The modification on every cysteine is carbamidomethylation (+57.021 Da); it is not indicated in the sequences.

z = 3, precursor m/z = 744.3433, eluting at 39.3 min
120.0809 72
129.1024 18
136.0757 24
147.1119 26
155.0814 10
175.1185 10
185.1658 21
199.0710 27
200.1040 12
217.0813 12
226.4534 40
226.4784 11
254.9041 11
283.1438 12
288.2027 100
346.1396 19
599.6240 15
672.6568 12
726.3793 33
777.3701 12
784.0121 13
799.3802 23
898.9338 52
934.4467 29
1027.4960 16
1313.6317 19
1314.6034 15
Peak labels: 288.2027 is y_2 | 120.0809 is Imm-F | 898.9338 is y_16++ | 726.3793 is y_6 | 934.4467 is y_17++ | 199.0710 is b_2-H2O | 799.3802 is y_13++ | 1313.6317 is y_11 | 346.1396 is b_3-H2O | 1027.4960 is y_8 | 217.0813 is b_2 | 200.1040 is int AQ | 175.1185 is y_1
Proposed sequence: ESFAGAAFHSAQWDHSVDLR (confidence 0.90)
PTMs: none; Elemental formula: C99H139N29O31

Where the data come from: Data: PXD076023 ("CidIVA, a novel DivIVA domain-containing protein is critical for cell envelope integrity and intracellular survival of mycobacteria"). Recorded for this sample: organism: Mycobacterium smegmatis; material: cell lysate immunoprecipitate; treatment: anti-FLAG pull-down; time: 12 h growth. Protease: trypsin. Instrument: orbitrap, HCD.